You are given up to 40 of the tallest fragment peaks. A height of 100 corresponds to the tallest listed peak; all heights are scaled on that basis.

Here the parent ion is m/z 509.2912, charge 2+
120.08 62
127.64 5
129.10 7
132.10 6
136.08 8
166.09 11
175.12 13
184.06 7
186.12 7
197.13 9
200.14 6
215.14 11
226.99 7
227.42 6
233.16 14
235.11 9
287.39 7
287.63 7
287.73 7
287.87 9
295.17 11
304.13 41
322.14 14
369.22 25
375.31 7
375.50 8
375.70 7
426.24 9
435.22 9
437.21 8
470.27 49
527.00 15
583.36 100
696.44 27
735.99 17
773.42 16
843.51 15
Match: SSFILTPPR - very high
Mods: none; Elemental formula: C47H76N12O13; Theoretical neutral mass: 1016.5655 Da; Protein match: Centromere protein L (CENPL, Q8N0S6); Location: 38-46; Observed mass: 1016.568 Da; Order not shown by the fragments: none
Annotation:
* 583.36 = y5
* 120.08 = F immonium
* 470.27 = y4
* 304.13 = b3-H2O
* 696.44 = y6
* 369.22 = y3
* 843.51 = y7
* 322.14 = b3
* 175.12 = y1
* 215.14 = internal LT
* 197.13 = internal LT-H2O
* 435.22 = b4
* 235.11 = internal SF

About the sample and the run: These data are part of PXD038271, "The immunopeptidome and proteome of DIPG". The material is from Homo sapiens. No protease digestion was performed before the peptides were measured.